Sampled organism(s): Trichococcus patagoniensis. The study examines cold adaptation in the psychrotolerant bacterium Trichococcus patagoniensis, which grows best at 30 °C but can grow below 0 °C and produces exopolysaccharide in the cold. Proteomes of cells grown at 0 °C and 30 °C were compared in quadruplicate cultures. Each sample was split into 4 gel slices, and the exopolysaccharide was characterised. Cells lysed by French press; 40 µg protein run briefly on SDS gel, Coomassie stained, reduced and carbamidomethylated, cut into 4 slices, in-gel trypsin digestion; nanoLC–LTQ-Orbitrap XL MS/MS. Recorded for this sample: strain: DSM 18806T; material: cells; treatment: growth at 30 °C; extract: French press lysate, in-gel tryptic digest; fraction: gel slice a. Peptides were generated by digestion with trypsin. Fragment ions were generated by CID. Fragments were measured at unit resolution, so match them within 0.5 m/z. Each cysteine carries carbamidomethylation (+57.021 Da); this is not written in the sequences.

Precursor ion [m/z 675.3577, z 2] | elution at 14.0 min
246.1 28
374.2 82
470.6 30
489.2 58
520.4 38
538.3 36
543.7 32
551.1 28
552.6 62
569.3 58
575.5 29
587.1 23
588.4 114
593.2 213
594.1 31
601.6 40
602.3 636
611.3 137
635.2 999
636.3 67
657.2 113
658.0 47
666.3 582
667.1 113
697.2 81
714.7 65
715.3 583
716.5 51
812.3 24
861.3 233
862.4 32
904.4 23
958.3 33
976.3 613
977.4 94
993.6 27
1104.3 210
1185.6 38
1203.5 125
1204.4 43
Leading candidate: LSYRDPEDKVK
Estimated confidence: 98%
Other contenders: nothing close
Modifications: none | Calculated mass: 1348.6987 Da | Precursor mass error: +1.6 ppm | Matched intensity: 83% | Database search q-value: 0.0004 | Taxon: Trichococcus patagoniensis
Annotation:
246.1 28 y2
374.2 82 y3
470.6 30 n/a
489.2 58 y4
520.4 38 b4
538.3 36 n/a
543.7 32 n/a
551.1 28 n/a
552.6 62 b9(2+)
569.3 58 n/a
575.5 29 n/a
587.1 23 n/a
588.4 114 n/a
593.2 213 b10-H2O(2+)
594.1 31 n/a
601.6 40 n/a
602.3 636 b10(2+)
611.3 137 n/a
635.2 999 b5
636.3 67 b5 isotope
657.2 113 n/a
658.0 47 n/a
666.3 582 precursor-H2O(2+)
667.1 113 n/a
697.2 81 y6-H2O
714.7 65 n/a
715.3 583 y6
716.5 51 n/a
812.3 24 y7-H2O
861.3 233 b7
862.4 32 b7 isotope
904.4 23 n/a
958.3 33 b8-H2O
976.3 613 b8
977.4 94 b8 isotope
993.6 27 n/a
1104.3 210 b9
1185.6 38 b10-H2O
1203.5 125 b10
1204.4 43 b10 isotope